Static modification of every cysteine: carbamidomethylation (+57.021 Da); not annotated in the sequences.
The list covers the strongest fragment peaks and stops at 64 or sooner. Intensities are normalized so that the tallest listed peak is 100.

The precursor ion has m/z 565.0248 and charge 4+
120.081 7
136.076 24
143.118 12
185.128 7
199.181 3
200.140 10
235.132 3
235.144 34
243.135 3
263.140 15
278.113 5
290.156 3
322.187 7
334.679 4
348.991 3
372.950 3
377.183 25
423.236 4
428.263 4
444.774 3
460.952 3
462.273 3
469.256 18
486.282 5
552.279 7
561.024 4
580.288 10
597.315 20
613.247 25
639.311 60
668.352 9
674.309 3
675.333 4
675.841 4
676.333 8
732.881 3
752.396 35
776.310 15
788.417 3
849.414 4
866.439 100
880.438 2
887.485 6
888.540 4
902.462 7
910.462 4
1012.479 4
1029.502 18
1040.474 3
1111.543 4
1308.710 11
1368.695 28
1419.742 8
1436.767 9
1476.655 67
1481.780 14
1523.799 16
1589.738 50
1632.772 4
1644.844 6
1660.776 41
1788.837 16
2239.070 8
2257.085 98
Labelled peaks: 2257.085 precursor, 1476.655 b11, 1589.738 b12, 1660.776 b13, 1368.695 y10, 613.247 b5, 136.076 immonium Y, 597.315 y4, 469.256 y3, 1788.837 b14, 776.310 b6, 1481.780 y11, 580.288 y4-NH3, 668.352 y5, 676.333 y10-NH3++, 322.187 y2, 185.128 y1, 120.081 immonium F, 1644.844 y12, 675.841 y10-H2O++, 334.679 y5++, 1632.772 a13, 235.132 y3++, 732.881 y11-NH3++, 243.135 int(EL), 674.309 b10++, 880.438 y13++
Peptide call: R[+10.0083]SDEDYLYR[+10.0083]EELAQFHR[+10.0083]
Confidence: secure, 99%
Molecular formula: C79[13C]18H143N17[15N]12O32
Monoisotopic mass: 2256.0702 Da
Error: -0.0 ppm
Bond coverage: 11 of 16
Protein match: NADPH--cytochrome P450 reductase (POR, P16435)
Location: 568-584
Neutral mass: 2256.070 Da

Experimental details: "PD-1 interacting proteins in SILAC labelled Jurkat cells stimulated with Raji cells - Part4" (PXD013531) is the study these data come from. The sample is from Homo sapiens. The study identifies proteins that interact with PD-1 in Jurkat T cells expressing Twin-Strep-tagged PD-1 after contact with SILAC heavy-labelled Raji B cells, expressing or lacking PD-L1, that present the superantigen SEE. Cells were analysed before stimulation and after 2 min of stimulation, in three independent replicates. The digest was prepared with trypsin. Data acquired on Orbitrap Fusion Lumos. Fragment peaks have been charge-reduced to 1+ wherever their charge could be determined.